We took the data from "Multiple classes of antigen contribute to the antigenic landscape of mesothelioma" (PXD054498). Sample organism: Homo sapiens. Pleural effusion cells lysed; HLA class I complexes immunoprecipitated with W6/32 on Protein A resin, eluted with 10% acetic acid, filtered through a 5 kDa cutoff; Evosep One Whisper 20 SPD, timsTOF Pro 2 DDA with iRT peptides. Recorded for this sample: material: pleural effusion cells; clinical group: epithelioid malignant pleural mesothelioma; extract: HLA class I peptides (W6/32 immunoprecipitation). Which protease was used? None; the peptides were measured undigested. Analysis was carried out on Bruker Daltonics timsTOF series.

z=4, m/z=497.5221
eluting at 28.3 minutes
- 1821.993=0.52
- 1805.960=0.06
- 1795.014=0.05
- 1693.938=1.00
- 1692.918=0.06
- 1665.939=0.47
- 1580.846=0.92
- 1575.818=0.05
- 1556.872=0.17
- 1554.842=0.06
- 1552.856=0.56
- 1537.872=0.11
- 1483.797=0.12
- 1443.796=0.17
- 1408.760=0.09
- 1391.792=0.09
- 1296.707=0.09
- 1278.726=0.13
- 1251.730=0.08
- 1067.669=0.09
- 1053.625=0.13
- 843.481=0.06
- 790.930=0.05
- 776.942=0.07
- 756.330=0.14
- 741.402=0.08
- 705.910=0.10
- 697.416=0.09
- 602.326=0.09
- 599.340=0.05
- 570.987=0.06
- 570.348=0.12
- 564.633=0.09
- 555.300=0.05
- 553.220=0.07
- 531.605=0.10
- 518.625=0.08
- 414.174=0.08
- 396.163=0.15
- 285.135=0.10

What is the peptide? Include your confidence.
1. HFELGGDKKRKGQVIQF [firm, 99%]

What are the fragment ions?
285.14 b2+ | 414.17 b3+ | 756.33 b7+ | 1296.71 b11+ | 741.40 b13++ | 1580.85 b14+ | 790.93 b14++ | 1693.94 b15+ | 1821.99 b16+ | 1443.80 y13-NH3+ | 1556.87 y14-NH3+ | 396.16 b3-H2O+ | 1552.86 a14+ | 1665.94 a15+

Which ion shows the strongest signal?
m/z 1693.938 = b15+; the first 15 residues (HFELGGDKKRKGQVI), charge 1+.

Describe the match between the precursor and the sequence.
With a calculated m/z of 497.5273, the error comes to -10.4 ppm.

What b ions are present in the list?
b2, b3, b7, b11, b13, b14, b15 and b16.

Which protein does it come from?
Large ribosomal subunit protein eL42 (RPL36A, P83881), residues 90 to 106 (other genes whose proteins hold it: 1).